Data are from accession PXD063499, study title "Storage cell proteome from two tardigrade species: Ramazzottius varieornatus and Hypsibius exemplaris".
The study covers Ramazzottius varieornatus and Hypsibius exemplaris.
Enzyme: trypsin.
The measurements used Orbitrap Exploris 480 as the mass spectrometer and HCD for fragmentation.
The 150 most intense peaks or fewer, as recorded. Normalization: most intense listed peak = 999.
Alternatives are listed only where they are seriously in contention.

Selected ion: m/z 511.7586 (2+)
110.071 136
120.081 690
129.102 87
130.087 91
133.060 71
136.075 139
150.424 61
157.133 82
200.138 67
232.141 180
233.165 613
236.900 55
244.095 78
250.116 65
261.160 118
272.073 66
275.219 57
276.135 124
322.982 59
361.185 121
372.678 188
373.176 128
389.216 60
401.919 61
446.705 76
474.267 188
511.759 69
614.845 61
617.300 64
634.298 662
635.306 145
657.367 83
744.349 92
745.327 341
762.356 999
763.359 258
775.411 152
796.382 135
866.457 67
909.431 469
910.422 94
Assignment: IFQC[Carbamidomethyl]IEGR
Match confidence: near certain
PTMs: carbamidomethylation on C4
Calculated mass: 1021.5015 Da
Error: +1.1 ppm
Share of listed intensity explained: 75%
Backbone bonds with an ion: 6 of 7
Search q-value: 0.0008
Protein: Vitellogenin domain-containing protein (RvY_01091-1, A0A1D1UL60)
Peak assignments:
120.08,immonium F
232.14,y2
233.17,a2
261.16,b2
276.14,internal FQ
361.19,y3
372.68,y6-H2O(2+)
373.18,y6-H2O(2+) 13C
389.22,b3
446.71,y7-NH3(2+)
474.27,y4
511.76,precursor(2+)
634.30,y5
635.31,y5 13C
744.35,y6-H2O
745.33,y6-NH3
762.36,y6
763.36,y6 13C
909.43,y7